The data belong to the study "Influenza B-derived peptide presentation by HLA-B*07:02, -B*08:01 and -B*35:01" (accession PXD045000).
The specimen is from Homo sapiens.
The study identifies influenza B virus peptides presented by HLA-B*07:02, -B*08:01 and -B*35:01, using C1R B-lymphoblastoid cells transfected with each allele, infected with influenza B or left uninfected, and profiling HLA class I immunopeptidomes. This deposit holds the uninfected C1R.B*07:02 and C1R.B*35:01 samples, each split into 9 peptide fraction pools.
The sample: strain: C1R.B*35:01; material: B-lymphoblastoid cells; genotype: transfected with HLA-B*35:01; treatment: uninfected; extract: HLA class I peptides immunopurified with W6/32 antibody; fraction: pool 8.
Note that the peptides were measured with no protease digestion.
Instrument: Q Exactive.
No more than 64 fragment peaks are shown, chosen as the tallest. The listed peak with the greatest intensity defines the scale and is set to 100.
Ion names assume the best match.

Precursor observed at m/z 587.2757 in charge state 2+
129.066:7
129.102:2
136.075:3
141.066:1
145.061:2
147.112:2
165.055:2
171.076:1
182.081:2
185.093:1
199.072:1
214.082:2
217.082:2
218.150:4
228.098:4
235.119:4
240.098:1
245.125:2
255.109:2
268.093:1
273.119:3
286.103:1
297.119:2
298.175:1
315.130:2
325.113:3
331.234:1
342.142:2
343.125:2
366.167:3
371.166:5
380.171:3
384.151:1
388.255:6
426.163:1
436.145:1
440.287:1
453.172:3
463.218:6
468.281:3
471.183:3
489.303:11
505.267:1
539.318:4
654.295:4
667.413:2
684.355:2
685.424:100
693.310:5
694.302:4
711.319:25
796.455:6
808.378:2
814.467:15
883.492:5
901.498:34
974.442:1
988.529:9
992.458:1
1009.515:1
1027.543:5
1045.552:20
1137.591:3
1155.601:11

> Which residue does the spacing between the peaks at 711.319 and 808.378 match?
gap=97.059; residue=proline (P); residue mass=97.053

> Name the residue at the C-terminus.
Y = tyrosine.

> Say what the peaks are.
182.081 (y1 +Y); 366.167 (y3 +PS); 463.218 (y4 +P); 235.119 (b2 +HP); 654.295 (b5 +YQQ); 711.319 (b6 +G); 808.378 (b7 +P); 992.458 (b9 +PS); 380.171 (b3-H2O); 693.310 (b6-H2O); 974.442 (b9-H2O); 136.075 (imm(Y))

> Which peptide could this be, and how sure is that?
HPYQQGPPSY
Reliability: very high, 99%